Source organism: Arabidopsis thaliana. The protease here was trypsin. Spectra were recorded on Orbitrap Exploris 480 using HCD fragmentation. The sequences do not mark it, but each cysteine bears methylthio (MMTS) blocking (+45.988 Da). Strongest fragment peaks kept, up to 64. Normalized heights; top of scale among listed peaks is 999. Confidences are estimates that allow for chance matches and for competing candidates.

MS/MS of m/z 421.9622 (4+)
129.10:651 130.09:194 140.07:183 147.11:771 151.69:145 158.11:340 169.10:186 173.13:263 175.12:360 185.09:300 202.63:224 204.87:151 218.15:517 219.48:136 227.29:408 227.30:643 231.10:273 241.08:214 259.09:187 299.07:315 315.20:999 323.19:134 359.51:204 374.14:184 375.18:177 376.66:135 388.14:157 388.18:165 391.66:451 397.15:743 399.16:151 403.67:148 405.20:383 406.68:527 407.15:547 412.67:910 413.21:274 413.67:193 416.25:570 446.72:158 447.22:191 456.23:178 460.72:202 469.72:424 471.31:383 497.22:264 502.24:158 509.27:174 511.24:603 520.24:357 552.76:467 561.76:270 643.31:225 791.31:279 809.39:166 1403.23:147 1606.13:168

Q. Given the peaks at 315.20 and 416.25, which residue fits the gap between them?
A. They sit 101.05 apart, and that matches threonine (T) (residue mass 101.05).

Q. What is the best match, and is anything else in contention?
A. RKHEEEETTETPAK
Certainty: 90%
Lower-ranked matches: none

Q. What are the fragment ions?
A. 147.11 [y(1)]; 218.15 [y(2)]; 315.20 [y(3)]; 158.11 [y(3)^2+]; 416.25 [y(4)]; 809.39 [b(6)]; 405.20 [b(6)^2+]; 469.72 [b(7)^2+]; 520.24 [b(8)^2+]; 129.10 [y(1)-H2O]; 130.09 [y(1)-NH3]; 202.63 [b(3)-H2O^2+]; 460.72 [b(7)-H2O^2+]; 511.24 [b(8)-H2O^2+]; 561.76 [b(9)-H2O^2+]

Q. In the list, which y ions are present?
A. y1, y2, y3 and y4.

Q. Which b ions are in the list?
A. b6, b7 and b8.

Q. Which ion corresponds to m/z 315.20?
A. The signal at m/z 315.20 is annotated y(3): the last 3 residues (PAK), charge 1+.